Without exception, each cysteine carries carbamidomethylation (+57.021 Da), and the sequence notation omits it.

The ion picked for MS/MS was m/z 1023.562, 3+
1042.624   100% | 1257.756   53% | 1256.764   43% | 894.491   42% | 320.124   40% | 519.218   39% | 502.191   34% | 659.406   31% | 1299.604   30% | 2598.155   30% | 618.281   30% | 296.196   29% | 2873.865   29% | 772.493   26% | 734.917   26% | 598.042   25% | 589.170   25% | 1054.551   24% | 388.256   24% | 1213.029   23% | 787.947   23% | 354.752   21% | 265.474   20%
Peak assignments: y4 = 388.26, y7 +ASI = 659.41, y8 +L = 772.49, y11 +GNV = 1042.62, y13 +TL = 1256.76, b3 +GFD = 320.12, b5 +QA = 519.22, b13 = 1299.60, b5-NH3 = 502.19, int PVV = 296.20
Ranking:
  GFDQAPVVDEAGLILGMVTLGNVLASILAGK	high, 90%
Mods: none | Theoretical neutral mass: 3067.6628 Da | Bond coverage: 8 of 30 | Protein match: Cystathionine beta-synthase (CBS, A0A671XCX4) | Protein positions: 466-496 | Species: Sparus aurata

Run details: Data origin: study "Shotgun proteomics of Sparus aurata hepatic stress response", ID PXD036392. Species sampled: Sparus aurata. Sample details: material: liver; trial: net handling; time: 45 days. Proteolysis: trypsin. For these measurements the instrument was Q Exactive.